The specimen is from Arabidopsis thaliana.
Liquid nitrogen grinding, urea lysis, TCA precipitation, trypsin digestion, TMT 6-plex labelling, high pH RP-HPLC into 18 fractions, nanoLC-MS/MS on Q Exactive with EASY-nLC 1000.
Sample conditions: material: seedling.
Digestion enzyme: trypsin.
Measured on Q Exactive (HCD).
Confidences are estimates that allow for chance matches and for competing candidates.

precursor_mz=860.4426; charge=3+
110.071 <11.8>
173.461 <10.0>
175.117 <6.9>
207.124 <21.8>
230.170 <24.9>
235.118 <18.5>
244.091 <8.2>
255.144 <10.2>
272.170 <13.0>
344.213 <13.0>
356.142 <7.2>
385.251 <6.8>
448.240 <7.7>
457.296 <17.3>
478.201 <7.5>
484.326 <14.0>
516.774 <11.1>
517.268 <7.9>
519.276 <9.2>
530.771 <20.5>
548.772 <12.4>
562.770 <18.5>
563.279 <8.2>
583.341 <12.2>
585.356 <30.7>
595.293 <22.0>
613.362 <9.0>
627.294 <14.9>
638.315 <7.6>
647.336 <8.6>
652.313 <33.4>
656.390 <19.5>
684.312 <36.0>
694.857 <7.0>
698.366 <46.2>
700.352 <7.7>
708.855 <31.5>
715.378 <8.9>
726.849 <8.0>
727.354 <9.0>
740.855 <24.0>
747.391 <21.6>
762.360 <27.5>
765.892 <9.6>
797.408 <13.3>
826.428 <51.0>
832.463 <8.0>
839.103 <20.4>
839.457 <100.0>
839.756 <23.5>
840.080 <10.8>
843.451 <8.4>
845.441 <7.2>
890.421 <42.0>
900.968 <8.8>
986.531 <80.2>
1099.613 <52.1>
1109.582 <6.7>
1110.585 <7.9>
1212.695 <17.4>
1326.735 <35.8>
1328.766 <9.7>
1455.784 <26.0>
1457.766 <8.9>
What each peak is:
175.117 → y1
272.170 → y2
385.251 → y3
484.326 → y4
613.362 → y5
839.457 → y7
986.531 → y8
1099.613 → y9
1212.695 → y10
1326.735 → y11
1455.784 → y12
845.441 → y14++
448.240 → b2
519.276 → b3
647.336 → b4
762.360 → b5
890.421 → b6
562.770 → b8++
627.294 → b9++
684.312 → b10++
740.855 → b11++
797.408 → b12++
255.144 → y2-NH3
900.968 → y15-NH3++
583.341 → b4-CH4SO
698.366 → b5-CH4SO
826.428 → b6-CH4SO
839.103 → p-CH4SO+++
207.124 → PH-CO internal
235.118 → PH internal
244.091 → QD internal
356.142 → PEE internal
478.201 → DQPH internal
110.071 → immonium H
230.170 → tag ion
Candidate sequences:
- (tmt)-M(ox)AAQDQPHENLIFPEEVLPR (near certain, 99%)
Calculated mass: 2578.3053 Da; Explained intensity: 67%; Bonds covered: 16 of 19; Protein match: Photosystem II D2 protein (psbD, P56761); Termini: one end was not made by the enzyme; Stretches of unproven order: M1-A2, P7-H8, P14-E15